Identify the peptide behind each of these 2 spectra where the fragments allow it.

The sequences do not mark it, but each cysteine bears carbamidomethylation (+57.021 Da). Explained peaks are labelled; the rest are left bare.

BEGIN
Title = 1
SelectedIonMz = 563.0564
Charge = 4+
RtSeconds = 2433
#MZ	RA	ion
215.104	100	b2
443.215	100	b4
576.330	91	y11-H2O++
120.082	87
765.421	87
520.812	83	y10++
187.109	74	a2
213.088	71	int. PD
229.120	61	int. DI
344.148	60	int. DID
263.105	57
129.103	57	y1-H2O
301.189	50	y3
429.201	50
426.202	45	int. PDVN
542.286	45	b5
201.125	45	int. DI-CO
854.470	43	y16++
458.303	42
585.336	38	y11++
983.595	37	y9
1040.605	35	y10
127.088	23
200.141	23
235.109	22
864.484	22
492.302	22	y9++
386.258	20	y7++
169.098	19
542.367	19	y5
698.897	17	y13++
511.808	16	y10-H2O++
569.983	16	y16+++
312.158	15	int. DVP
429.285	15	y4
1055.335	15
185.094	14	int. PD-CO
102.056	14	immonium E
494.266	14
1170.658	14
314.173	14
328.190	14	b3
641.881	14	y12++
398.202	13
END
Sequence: VDIDVPDVNIEGPDTKLKGPK (confidence 99%)
Modifications: none
Matched intensity: 71%
Species: Mus musculus

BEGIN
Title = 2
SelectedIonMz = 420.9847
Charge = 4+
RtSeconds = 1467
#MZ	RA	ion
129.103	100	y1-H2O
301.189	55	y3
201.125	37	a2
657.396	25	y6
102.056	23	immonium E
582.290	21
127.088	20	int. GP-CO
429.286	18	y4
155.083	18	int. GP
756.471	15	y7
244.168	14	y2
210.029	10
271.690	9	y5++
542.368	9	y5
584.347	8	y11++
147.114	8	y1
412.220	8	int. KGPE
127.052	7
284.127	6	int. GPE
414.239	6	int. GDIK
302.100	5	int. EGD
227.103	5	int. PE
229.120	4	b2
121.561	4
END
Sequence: VEGDIKGPEVDIKGPK (confidence 45%); VEGDLKGPEVDIKGPK (confidence 45%)
The I/L forms fit the peaks equally well.

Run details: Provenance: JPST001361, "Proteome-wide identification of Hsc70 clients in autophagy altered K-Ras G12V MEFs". The origin of the sample is Mus musculus. Hsc70 co-immunoprecipitation from MEF lysates, followed by nano-LC-MS/MS on a Q Exactive. Protease used: trypsin. Recorded on Q Exactive.